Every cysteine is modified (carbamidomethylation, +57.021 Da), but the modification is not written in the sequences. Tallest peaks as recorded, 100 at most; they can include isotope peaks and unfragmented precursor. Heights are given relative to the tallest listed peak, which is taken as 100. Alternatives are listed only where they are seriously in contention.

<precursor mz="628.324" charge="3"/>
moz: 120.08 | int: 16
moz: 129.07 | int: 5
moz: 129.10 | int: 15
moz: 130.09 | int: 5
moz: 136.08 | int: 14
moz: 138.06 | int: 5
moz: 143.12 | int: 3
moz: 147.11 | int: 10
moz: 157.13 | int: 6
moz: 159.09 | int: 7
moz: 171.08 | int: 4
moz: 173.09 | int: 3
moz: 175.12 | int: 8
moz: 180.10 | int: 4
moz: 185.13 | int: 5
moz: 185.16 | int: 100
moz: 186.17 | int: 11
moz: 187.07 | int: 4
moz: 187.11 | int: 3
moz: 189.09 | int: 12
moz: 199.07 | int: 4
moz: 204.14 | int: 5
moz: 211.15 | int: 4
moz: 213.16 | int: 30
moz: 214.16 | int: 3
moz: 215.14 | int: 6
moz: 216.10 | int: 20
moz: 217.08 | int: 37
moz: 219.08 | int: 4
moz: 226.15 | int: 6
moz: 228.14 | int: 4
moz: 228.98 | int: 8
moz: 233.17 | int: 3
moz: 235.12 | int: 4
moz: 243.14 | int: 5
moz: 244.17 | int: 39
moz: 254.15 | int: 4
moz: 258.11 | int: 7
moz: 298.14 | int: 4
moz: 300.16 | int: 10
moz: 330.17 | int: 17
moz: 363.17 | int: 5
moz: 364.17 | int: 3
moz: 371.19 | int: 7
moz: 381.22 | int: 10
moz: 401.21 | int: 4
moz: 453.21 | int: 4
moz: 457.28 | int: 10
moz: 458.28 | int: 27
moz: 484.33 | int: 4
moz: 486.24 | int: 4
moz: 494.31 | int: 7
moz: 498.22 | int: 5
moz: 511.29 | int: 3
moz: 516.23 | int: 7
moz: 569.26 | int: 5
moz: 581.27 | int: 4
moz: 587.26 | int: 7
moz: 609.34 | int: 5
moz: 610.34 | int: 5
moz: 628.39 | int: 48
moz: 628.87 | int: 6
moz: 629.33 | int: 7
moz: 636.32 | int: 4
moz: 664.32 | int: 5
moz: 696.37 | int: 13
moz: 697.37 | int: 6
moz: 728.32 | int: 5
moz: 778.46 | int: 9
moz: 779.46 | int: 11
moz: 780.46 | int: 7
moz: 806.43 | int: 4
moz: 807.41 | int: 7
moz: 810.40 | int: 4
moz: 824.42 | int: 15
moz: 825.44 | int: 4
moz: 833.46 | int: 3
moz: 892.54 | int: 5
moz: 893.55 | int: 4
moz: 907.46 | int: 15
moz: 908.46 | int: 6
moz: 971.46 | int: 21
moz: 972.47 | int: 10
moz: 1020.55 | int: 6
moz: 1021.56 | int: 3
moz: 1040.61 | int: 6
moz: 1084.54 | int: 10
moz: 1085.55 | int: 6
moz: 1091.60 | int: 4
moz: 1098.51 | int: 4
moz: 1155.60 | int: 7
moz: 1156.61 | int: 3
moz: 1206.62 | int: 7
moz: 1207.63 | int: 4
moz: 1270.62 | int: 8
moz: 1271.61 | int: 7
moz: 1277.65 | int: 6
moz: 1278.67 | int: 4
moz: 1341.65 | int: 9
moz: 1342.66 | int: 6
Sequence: LVSEIADALM[Oxidation]QSDLHPK - high
Intensity explained: 51%; Cleavages seen: 13 of 16; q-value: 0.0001; Neutral mass: 1881.950 Da; Residues the ladder does not order: L1-V2, S3-I5
Fragment matches: 129.10 [y_1-18]; 130.09 [y_1-17]; 147.11 [y_1]; 185.16 [a_2]; 186.17 [a_2 iso1]; 213.16 [b_2]; 214.16 [b_2 iso1]; 226.15 [y_2-18]; 244.17 [y_2]; 258.11 [ADA internal]; 300.16 [IAD internal]; 330.17 [SEI internal]; 371.19 [IADA internal]; 381.22 [y_3]; 401.21 [SEIA internal]; 453.21 [SDLH internal]; 486.24 [y_8^2]; 494.31 [y_4]; 609.34 [y_5]; 696.37 [y_6]; 697.37 [y_6 iso1]; 807.41 [y_7-17]; 824.42 [y_7]; 907.46 [y_8-64]; 908.46 [y_8-64 iso1]; 971.46 [y_8]; 972.47 [y_8 iso1]; 1020.55 [y_9-64]; 1084.54 [y_9]; 1085.55 [y_9 iso1]; 1155.60 [y_10]; 1156.61 [y_10 iso1]; 1206.62 [y_11-64]; 1207.63 [y_11-64 iso1]; 1270.62 [y_11]; 1277.65 [y_12-64]; 1278.67 [y_12-64 iso1]; 1341.65 [y_12]; 1342.66 [y_12 iso1]

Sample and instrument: Sample details: organism: Metallosphaera javensis; material: whole cells; treatment: none (host monoculture). The protein sample was treated with trypsin for digestion. Setup: Orbitrap Exploris 480, HCD.